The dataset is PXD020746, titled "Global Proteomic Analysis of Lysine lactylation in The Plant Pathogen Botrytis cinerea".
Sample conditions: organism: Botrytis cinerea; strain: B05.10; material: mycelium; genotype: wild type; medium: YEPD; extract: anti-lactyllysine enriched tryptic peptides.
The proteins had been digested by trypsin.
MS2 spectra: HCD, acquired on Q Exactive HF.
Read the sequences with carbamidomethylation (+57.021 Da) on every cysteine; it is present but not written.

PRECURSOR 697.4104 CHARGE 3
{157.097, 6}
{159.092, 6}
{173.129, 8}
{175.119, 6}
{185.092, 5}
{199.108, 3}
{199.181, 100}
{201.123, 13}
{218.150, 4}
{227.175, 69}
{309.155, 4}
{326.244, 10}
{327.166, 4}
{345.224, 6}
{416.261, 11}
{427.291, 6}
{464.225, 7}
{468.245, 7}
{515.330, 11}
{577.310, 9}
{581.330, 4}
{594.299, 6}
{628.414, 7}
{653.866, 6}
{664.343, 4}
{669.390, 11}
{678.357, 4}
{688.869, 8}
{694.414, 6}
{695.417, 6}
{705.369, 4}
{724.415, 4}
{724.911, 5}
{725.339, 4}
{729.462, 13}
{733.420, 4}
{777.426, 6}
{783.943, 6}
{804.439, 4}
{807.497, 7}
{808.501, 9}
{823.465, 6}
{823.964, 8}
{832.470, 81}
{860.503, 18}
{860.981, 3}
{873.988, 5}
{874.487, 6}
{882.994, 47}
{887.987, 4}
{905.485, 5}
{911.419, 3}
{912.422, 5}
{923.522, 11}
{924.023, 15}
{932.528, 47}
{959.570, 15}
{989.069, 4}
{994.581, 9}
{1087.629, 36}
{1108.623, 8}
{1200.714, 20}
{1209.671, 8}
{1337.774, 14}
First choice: LIVTPTQHIQVMTLVAGIR
Confidence: 0.99
Monoisotopic mass: 2089.2082 Da
Error: +0.6 ppm
Bonds covered: 17 of 18
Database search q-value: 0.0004
What each peak is: 173.129 VT-28 internal, 175.119 y1, 199.108 TP internal, 199.181 a2, 201.123 VT internal, 227.175 b2, 309.155 PTQ-18 internal, 326.244 b3, 327.166 PTQ internal, 345.224 y3, 416.261 y4, 427.291 b4, 464.225 PTQH internal, 515.330 y5, 577.310 PTQHI internal, 628.414 y6, 669.390 y12(2+), 705.369 PTQHIQ internal, 724.415 y13-18(2+), 724.911 y13-17(2+), 729.462 y7, 733.420 y13(2+), 783.943 y14(2+), 823.465 y15-18(2+), 823.964 y15-17(2+), 832.470 y15(2+), 860.503 y8, 873.988 y16-18(2+), 874.487 y16-17(2+), 882.994 y16(2+), 923.522 y17-18(2+), 924.023 y17-17(2+), 932.528 y17(2+), 959.570 y9, 989.069 y18(2+), 1087.629 y10, 1200.714 y11, 1337.774 y12
Apparently also in the isolation window: SPTNWLLISYAK/2 at m/z 696.88, with 185.092 b2, 218.150 y2, 468.245 y4, 581.330 y5, 694.414 y6, 807.497 y7